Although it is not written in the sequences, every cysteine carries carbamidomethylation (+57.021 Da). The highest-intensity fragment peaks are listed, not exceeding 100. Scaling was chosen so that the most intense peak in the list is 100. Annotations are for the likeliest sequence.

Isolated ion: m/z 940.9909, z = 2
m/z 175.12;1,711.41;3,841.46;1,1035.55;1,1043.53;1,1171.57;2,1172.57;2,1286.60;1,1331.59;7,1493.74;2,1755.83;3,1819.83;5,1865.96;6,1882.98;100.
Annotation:
175.12,y1
711.41,b6
Best candidate: VVIQRDEGHHVAYTTR (confidence 0.60); alternatively something unlisted (confidence 0.40)
Measured neutral mass: 1879.967 Da

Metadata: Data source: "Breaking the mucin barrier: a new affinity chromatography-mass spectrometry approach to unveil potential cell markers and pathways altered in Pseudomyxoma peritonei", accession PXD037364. Organisms in this study: Homo sapiens and Trypanosoma cruzi cruzi. Cleaved with trypsin. Mass spectrometer used: TripleTOF 6600.